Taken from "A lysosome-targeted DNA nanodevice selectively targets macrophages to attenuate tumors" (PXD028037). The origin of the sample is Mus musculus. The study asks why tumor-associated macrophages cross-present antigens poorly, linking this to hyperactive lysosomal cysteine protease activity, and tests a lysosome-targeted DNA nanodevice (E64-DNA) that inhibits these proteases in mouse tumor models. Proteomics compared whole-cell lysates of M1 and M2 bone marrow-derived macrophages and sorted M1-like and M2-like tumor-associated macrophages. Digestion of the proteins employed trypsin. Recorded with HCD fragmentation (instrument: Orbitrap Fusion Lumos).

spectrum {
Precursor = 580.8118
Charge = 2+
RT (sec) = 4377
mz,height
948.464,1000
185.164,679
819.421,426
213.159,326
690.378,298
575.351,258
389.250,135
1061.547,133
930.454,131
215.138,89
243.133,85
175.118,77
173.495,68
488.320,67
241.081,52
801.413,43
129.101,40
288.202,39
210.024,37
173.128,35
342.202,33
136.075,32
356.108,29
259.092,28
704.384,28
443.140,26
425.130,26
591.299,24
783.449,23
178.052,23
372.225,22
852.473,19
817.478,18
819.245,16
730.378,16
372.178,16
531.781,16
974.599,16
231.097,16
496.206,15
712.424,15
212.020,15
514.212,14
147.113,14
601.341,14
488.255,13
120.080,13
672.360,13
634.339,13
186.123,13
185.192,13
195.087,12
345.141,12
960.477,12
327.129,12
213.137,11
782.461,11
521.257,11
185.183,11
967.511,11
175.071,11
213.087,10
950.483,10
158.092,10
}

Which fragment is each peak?
y1 175.118
y2 288.202
y3 389.250
y4 488.320
y5 575.351
y6 690.378
y7 819.421
y8 948.464
y9 1061.547
b2 213.159
b3 342.202
y1-NH3 158.092
y3-NH3 372.225
y7-H2O 801.413
y8-H2O 930.454
a2 185.164
internal-TL 215.138
internal-EE-CO 231.097
internal-EE-H2O 241.081
internal-LE 243.133
internal-EE 259.092
internal-LEE 372.178

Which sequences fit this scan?
VLEEDSVTLR, 99%